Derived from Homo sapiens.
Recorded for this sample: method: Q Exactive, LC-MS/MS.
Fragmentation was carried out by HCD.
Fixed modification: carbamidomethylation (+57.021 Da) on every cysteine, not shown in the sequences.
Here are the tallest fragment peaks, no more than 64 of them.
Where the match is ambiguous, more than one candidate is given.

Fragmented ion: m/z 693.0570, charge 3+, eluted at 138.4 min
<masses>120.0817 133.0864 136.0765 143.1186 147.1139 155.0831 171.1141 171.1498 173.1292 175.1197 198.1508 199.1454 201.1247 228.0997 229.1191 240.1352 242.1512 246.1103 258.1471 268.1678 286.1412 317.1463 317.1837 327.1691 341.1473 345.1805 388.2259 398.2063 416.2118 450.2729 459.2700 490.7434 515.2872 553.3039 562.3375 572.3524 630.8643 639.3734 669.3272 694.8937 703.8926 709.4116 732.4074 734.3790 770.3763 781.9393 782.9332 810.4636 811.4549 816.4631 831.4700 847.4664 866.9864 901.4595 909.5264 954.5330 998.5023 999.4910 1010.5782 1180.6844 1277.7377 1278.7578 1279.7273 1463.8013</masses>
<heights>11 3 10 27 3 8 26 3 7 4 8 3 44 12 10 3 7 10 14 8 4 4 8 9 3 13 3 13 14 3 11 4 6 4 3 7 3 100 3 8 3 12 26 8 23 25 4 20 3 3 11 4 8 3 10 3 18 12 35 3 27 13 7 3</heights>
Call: AVSSAVVGEPGITVTHLAVNR
Assignment confidence: very strong
Other contenders: none found
Modified residues: none
Molecular formula: C90H153N27O29
Theoretical neutral mass: 2076.1328 Da
Cleavages seen: 18 of 20
Species: Homo sapiens
Order not shown by the fragments: A1-V2, V19-N20
Peaks accounted for: 143.1186 is a(2), 155.0831 is int(PG), 171.1141 is b(2), 171.1498 is int(VV-28), 173.1292 is int(TV-28), 175.1197 is y(1), 199.1454 is int(VV), 201.1247 is int(TV), 228.0997 is int(SSA-18), 240.1352 is b(3)-18, 246.1103 is int(SSA), 258.1471 is b(3), 268.1678 is int(PGI), 286.1412 is int(VGE), 317.1837 is a(4), 327.1691 is b(4)-18, 341.1473 is int(GEPG), 345.1805 is b(4), 388.2259 is y(3), 398.2063 is b(5)-18, 416.2118 is b(5), 459.2700 is y(4), 515.2872 is b(6), 562.3375 is y(10)^2+, 572.3524 is y(5), 630.8643 is y(12)-17^2+, 639.3734 is y(12)^2+, 694.8937 is y(13)-18^2+, 703.8926 is y(13)^2+, 709.4116 is y(6), 732.4074 is y(14)^2+, 781.9393 is y(15)^2+, 810.4636 is y(7), 831.4700 is y(16)^2+, 866.9864 is y(17)^2+, 909.5264 is y(8), 1010.5782 is y(9), 1180.6844 is y(11), 1277.7377 is y(12), 1463.8013 is y(14)